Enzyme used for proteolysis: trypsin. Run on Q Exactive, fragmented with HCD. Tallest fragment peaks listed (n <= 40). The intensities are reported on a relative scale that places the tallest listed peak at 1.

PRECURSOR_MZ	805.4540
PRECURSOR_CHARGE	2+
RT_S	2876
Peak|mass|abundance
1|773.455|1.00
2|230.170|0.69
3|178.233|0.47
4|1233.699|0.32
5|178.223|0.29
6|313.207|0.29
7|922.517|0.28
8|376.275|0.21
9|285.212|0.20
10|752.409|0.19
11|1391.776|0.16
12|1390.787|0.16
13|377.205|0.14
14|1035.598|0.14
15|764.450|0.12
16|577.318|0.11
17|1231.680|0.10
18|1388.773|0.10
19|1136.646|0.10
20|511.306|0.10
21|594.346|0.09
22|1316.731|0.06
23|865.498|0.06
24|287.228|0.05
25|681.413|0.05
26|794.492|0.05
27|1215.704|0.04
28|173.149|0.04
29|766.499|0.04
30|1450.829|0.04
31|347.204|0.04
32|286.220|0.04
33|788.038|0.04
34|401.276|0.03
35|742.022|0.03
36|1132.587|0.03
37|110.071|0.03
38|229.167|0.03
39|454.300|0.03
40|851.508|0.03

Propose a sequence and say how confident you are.
  [TMT6plex]-M[Oxidation]PTLGLGTW[Dioxidation]K[TMT6plex] - 90%

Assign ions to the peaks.
230.170 = cleaved tag | 376.275 = y1 | 377.205 = b1 | 511.306 = b3-CH4SO | 577.318 = y2-NH3 | 594.346 = y2 | 681.413 = b5-CH4SO | 752.409 = y4 | 773.455 = parent-CH4SO++ | 794.492 = b6-CH4SO | 865.498 = y5 | 922.517 = y6 | 1035.598 = y7 | 1136.646 = y8 | 1215.704 = y9-H2O | 1233.699 = y9

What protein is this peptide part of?
Aldo-keto reductase family 1 member B1 (Akr1b1, P07943), residues 13 to 22; number of other genes with the same peptide: 2.

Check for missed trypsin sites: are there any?
It has none.